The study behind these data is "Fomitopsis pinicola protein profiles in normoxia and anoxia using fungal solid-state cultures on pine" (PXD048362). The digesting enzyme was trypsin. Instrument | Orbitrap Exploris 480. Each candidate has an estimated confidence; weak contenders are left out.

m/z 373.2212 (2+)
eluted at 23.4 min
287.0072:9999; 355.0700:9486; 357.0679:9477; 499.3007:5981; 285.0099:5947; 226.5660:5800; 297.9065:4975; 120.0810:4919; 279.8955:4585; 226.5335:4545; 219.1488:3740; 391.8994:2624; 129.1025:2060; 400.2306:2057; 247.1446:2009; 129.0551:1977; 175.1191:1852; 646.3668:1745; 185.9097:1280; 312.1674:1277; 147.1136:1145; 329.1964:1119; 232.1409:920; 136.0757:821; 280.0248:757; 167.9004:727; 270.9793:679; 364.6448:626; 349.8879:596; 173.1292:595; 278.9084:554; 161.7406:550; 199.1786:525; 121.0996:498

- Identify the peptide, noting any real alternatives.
  VFVAPGR (confidence 0.99)

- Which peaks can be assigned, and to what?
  [(175.1191, "y1"), (232.1409, "y2"), (329.1964, "y3"), (400.2306, "y4"), (499.3007, "y5"), (646.3668, "y6"), (247.1446, "b2"), (312.1674, "y3-NH3"), (219.1488, "a2"), (120.0810, "Imm-F")]